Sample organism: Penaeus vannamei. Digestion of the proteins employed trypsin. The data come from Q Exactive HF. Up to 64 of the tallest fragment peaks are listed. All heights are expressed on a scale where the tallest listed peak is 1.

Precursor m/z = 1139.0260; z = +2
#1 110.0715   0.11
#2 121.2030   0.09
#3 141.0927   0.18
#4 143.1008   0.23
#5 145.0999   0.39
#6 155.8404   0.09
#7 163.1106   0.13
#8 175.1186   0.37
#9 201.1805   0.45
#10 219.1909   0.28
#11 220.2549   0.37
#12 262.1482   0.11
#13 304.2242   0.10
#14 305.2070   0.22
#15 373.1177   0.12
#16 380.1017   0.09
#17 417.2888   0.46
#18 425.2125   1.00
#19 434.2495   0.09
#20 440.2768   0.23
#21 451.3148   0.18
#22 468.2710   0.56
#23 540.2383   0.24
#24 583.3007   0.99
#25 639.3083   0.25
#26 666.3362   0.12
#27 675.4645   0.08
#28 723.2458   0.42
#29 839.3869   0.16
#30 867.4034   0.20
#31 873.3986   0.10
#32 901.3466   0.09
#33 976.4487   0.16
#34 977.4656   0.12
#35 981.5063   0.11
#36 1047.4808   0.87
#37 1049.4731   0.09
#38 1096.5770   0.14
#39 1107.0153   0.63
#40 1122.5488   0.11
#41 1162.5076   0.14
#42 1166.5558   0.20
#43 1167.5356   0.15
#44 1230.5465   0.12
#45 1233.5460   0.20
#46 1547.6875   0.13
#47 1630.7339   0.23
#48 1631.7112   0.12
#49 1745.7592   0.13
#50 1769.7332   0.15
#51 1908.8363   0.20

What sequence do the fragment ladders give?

Taking the precursor at m/z 1139.0260 with its charge of 2+, we get a neutral mass of 2276.037 Da.

We read the y series from the C-terminus, starting from water plus a proton (19.018):
y1 175.1186: +156.1008 = R
y2 262.1482: +87.0296 = S
y3 425.2125: +163.0643 = Y
y4 540.2383: +115.0258 = D
y5 639.3083: +99.0700 = V
y7 839.3869: +200.0786 = a gap that could be A + E
y8 976.4487: +137.0618 = H
y9 1047.4808: +71.0321 = A
y10 1162.5076: +115.0268 = D
y11 1233.5460: +71.0384 = A
y(n) 1547.6875: +314.1415 = a gap that could be Q + W
Final y -> MH+: 729.36 = an open gap

In the b series, reading runs from the N-terminus and begins at a proton (1.007):
b1 468.2710: +467.2637 = Y with the terminal +304.21
b2 583.3007: +115.0297 = D
b(n) 1230.5465: +647.2458 = an open gap

From b 583.3007, y 1547.6875 and the neutral mass: 147.06 = M(+15.99)

What the steps support is (itraq8)-YDM(ox)[gap 314.1415]ADAH[gap 200.0786]VDYSR; they leave the rest open.

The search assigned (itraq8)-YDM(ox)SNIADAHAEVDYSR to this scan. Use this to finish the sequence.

Gap 314.1415 -> SNI (314.159)
Gap 200.0786 -> AE (200.080)
Total: 2276.032 Da calculated, 2276.037 Da from the precursor.

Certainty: firm, 99%
Identified fragments:
| m/z | ion |
|---|---|
| 425.21 | y3 |
| 583.30 | b2 |
| 1047.48 | y9 |
| 1107.02 | p-64(2+) |
| 468.27 | b1 |
| 175.12 | y1 |
| 639.31 | y5 |
| 540.24 | y4 |
| 440.28 | a1 |
| 1630.73 | y15-64 |
| 1166.56 | b8-64 |
| 1233.55 | y11 |
| 839.39 | y7 |
| 976.45 | y8 |
| 1162.51 | y10 |
| 1745.76 | y16-64 |
| 1547.69 | y14 |
| 666.34 | b3-64 |
| 1230.55 | b8 |
| 110.07 | imm H |
| 262.15 | y2 |